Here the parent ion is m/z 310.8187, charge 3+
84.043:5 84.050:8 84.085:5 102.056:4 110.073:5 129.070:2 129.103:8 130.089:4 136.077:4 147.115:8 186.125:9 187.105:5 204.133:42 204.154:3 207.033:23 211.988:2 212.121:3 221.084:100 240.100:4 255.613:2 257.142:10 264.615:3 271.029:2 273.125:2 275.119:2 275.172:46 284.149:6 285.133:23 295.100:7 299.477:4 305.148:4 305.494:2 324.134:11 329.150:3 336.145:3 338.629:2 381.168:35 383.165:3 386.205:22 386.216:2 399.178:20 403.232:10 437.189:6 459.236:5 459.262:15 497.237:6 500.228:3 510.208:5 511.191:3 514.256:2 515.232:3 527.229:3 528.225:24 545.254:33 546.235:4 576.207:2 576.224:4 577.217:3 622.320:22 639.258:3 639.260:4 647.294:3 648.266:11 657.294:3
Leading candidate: HFNEQAGK (99%)
Precursor mass error: -1.3 ppm | Backbone bonds with an ion: 6 of 7 | Order taken from the database: H1-F2
Assigned peaks:
- 147.12: y1
- 204.13: y2
- 275.17: y3
- 403.23: y4
- 285.13: b2
- 399.18: b3
- 528.23: b4
- 264.62: b4 2+
- 129.10: y1-H2O
- 186.13: y2-H2O
- 187.11: y2-NH3
- 386.21: y4-NH3
- 514.26: y5-H2O
- 381.17: b3-H2O
- 510.21: b4-H2O
- 511.19: b4-NH3
- 255.61: b4-H2O 2+
- 639.26: b5-NH3
- 257.14: a2
- 500.23: a4
- 305.15: prec-NH3 3+
- 102.06: E immonium
- 110.07: H immonium

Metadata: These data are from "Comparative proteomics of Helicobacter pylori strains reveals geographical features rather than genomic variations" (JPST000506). Digestion protease: trypsin.